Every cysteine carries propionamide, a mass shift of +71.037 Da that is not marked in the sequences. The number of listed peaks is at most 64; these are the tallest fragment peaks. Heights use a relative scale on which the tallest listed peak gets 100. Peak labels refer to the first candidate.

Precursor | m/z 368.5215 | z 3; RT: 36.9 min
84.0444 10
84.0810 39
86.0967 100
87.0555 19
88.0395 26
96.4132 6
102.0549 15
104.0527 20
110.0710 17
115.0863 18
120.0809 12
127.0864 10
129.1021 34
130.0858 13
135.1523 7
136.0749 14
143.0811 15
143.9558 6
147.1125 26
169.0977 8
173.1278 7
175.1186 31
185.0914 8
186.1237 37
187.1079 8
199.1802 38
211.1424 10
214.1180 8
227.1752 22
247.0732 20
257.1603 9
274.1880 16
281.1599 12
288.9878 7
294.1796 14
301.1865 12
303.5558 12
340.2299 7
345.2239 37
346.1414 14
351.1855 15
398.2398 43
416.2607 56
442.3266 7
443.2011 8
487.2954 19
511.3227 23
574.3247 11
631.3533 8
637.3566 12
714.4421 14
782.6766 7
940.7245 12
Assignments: y1 +R = 175.1186, y2 +V = 274.1880, y3 +A = 345.2239, y4 +A = 416.2607, y5 +A = 487.2954, y6 +S = 574.3247, b2 +MD = 247.0732, b3 +V = 346.1414, b4 +P = 443.2011, y2-NH3 = 257.1603, internal AAA = 214.1180, immonium D = 88.0395, immonium M = 104.0527
Putative peptide: MDVPSSAAAVR
Certainty: 99%
Modified residues: none; Formula: C45H78N14O16S; Mass error: -1.3 ppm; Intensity explained: 28%; Cleavages seen: 9 of 10; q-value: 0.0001; Measured neutral mass: 1102.543 Da

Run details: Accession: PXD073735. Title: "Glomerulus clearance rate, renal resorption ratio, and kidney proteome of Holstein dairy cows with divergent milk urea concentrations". Origin (species): Bos taurus. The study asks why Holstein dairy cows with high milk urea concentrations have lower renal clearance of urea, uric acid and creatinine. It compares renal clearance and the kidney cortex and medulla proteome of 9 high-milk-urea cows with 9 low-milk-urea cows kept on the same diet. Sample details: strain: German Holstein; material: kidney cortex and medulla; medium: total mixed ration, 15% crude protein. Proteins were digested with trypsin. Run on Q Exactive HF.